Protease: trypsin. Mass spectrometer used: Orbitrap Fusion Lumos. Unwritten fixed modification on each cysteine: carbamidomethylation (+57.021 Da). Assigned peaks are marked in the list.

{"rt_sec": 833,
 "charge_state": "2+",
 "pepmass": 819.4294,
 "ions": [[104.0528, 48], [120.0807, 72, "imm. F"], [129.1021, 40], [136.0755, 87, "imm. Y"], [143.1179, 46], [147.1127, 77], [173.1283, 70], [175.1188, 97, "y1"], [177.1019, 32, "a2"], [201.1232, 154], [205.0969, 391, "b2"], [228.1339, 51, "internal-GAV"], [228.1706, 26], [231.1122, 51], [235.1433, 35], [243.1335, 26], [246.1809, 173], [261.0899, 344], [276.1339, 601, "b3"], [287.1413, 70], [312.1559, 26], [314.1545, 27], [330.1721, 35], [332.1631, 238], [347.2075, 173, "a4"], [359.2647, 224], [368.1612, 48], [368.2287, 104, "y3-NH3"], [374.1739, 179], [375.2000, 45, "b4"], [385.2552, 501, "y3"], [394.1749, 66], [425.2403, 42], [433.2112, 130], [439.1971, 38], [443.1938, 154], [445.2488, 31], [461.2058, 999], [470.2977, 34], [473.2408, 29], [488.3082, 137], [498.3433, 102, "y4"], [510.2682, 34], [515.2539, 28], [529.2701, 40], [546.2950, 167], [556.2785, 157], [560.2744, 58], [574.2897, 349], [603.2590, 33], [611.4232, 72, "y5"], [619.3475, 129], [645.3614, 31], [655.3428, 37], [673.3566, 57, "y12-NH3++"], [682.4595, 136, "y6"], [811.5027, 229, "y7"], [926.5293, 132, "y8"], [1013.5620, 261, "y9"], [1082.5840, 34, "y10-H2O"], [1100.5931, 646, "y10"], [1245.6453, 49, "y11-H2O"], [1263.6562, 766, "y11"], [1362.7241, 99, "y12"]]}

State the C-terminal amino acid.
R (arginine).

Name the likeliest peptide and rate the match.
  FGAVYSSDEALIPIR (0.99)

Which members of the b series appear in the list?
b2, b3 and b4.